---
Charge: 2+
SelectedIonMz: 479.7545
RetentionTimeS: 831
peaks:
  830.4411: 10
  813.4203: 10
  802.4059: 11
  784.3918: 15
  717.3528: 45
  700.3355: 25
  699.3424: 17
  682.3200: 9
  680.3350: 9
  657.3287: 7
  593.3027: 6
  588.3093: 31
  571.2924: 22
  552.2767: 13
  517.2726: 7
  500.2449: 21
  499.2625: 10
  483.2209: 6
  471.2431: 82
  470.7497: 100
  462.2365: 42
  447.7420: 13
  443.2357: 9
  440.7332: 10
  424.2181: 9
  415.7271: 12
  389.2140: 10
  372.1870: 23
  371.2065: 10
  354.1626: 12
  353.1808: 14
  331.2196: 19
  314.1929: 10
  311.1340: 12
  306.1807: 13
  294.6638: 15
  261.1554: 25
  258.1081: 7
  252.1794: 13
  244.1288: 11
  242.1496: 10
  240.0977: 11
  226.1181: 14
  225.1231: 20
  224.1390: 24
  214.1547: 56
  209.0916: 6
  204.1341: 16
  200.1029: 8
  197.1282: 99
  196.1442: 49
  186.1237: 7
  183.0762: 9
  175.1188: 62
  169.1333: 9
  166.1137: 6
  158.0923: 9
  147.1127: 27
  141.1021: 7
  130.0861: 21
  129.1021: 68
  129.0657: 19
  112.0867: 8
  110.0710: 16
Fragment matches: {"y1 +K": 147.1127, "y2 +N": 261.1554, "y3 +Q": 389.2140, "y4 +Q": 517.2726, "y5 +A": 588.3093, "y6 +E": 717.3528, "y7 +I": 830.4411, "b2 +QI": 242.1496, "y1-H2O": 129.1021, "y1-NH3": 130.0861, "y2-NH3": 244.1288, "y3-H2O": 371.2065, "y3-NH3": 372.1870, "y4-H2O": 499.2625, "y4-NH3": 500.2449, "y6-H2O": 699.3424, "b2-H2O": 224.1390, "b2-NH3": 225.1231, "b3-H2O": 353.1808, "b3-NH3": 354.1626, "b4-H2O": 424.2181, "b5-H2O": 552.2767, "b6-H2O": 680.3350, "a2": 214.1547, "precursor-H2O++": 470.7497, "int AQ": 200.1029}
Putative peptide: QIEAQQNK
Confidence: 90%
Other possibilities: none
PTMs: none; Molecular formula: C39H67N13O15; Matched intensity: 46%; From protein: RNA polymerase II-associated protein 3 (RPAP3, Q9H6T3); Residues: 272-279; Species: Homo sapiens

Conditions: Sample origin: Homo sapiens. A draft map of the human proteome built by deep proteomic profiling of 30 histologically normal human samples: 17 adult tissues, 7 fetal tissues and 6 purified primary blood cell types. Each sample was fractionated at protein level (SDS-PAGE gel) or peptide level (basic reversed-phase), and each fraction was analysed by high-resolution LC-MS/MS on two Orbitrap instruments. Conditions of this sample: clinical group: histologically normal; time: adult; material: B cells; extract: SDS-PAGE gel protein fractionation; method: gel fractionation, LTQ Orbitrap Elite; fraction: 12. Protein cleavage by trypsin. These are HCD spectra.